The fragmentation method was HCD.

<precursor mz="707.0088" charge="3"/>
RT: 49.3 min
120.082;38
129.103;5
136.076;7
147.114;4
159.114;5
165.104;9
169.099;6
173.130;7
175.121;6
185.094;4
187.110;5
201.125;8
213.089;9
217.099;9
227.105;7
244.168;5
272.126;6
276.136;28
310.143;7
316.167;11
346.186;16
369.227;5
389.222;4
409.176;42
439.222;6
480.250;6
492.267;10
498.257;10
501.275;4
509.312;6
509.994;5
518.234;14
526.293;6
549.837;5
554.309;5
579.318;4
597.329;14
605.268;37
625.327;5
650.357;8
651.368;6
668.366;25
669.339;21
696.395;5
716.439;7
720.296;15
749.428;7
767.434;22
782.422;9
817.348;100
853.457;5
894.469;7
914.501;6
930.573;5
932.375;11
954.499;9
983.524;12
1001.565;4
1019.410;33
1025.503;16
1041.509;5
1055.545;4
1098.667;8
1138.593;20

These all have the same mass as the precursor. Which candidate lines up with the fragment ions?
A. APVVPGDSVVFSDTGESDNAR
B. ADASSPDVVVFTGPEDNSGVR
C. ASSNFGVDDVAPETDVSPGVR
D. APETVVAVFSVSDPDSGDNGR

APETVVAVFSVSDPDSGDNGR, choice D. The b and y ions that match come to 2 for A, 1 for B, 2 for C and 15 for D.

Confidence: 99%
Assigned peaks: 175.121 is y1, 346.186 is y3, 518.234 is y5, 605.268 is y6, 720.296 is y7, 817.348 is y8, 409.176 is y8^2+, 932.375 is y9, 1019.410 is y10, 169.099 is b2, 498.257 is b5, 597.329 is b6, 668.366 is b7, 767.434 is b8, 914.501 is b9, 480.250 is b5-H2O, 579.318 is b6-H2O, 650.357 is b7-H2O, 749.428 is b8-H2O, 983.524 is b10-H2O, 159.114 is internal-SV-CO, 173.130 is internal-TV-CO, 185.094 is internal-DP-CO, 187.110 is internal-SV, 201.125 is internal-TV, 213.089 is internal-DP, 227.105 is internal-PE, 526.293 is internal-PETVV, 120.082 is imm F